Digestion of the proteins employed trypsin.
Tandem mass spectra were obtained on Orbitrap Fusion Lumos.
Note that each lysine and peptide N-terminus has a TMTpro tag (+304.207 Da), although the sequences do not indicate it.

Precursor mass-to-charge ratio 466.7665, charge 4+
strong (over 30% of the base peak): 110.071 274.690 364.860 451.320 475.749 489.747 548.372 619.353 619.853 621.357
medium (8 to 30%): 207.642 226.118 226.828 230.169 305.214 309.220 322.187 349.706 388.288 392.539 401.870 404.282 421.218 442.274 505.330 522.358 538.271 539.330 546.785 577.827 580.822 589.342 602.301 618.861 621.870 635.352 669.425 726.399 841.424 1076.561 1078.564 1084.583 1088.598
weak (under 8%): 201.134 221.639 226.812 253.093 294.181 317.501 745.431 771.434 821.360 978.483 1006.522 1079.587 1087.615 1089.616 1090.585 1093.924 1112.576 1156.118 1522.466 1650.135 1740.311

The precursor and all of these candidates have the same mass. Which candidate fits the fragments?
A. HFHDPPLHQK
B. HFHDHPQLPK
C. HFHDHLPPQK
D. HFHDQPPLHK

Option B: HFHDHPQLPK. A count of matched b and y ions gives 7 for A, 14 for B, 9 for C and 7 for D.

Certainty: very strong
Fragment assignments: 548.372 = y2 | 489.747 = b5++ | 451.320 = y1 | 110.071 = imm H | 274.690 = y2++ | 442.274 = b1 | 421.218 = b4++ | 841.424 = b4 | 226.118 = int. PQ | 602.301 = b7++ | 305.214 = tag ion | 401.870 = b7+++ | 538.271 = b6++ | 589.342 = b2 | 726.399 = b3 | 978.483 = b5 | 221.639 = b1++ | 253.093 = int. HD